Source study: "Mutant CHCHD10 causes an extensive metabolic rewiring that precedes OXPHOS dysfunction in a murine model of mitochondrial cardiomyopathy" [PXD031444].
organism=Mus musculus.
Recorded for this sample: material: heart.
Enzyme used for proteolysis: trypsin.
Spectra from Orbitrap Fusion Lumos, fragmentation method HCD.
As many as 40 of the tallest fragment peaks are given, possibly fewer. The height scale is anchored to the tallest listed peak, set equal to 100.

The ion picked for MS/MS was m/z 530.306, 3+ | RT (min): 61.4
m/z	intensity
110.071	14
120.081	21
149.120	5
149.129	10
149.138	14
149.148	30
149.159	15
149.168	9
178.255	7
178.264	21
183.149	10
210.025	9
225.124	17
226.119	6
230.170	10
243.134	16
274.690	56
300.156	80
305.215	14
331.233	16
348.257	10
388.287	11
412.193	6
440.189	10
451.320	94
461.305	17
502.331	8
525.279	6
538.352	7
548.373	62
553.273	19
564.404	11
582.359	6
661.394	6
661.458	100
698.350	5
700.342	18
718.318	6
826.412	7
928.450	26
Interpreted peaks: y1 at 451.320, y2 at 548.373, y2^2+ at 274.690, y3 at 661.458, y3^2+ at 331.233, b4 at 440.189, b5 at 553.273, b6 at 700.342, b8 at 928.450, a4 at 412.193, a5 at 525.279, imm(H) at 110.071, imm(F) at 120.081, whole tag at 305.215
Peptide call: SSQHLFLDLPK(tmtpro)
Estimated confidence: very high, 99%
Calculated mass: 1587.8945 Da | Share of listed intensity explained: 57% | Bond coverage: 6 of 10 | From protein: Methionine--tRNA ligase, cytoplasmic (Mars1, Q68FL6) | Taxon: Mus musculus | Order not fixed by the main ion series: S1-H4, L7-D8